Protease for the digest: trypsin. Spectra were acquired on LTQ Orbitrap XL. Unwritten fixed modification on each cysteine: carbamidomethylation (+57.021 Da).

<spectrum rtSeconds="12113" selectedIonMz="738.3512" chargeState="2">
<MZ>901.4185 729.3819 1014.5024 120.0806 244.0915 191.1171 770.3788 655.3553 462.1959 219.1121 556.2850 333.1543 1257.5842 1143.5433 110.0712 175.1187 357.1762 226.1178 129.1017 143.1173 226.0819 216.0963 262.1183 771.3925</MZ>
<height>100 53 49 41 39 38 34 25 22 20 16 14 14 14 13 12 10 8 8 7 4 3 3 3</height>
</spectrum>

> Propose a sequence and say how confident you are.
AFNEIMDVYAFR - 0.99

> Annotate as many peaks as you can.
120.08: imm(F), 175.12: y(1), 191.12: a(2), 216.10: int. NE-CO, 219.11: b(2), 226.08: int. NE-H2O, 244.09: int. NE, 262.12: int. FN, 333.15: b(3), 357.18: int. NEI, 462.20: b(4), 556.29: y(4), 655.36: y(5), 770.38: y(6), 901.42: y(7), 1014.50: y(8), 1143.54: y(9), 1257.58: y(10)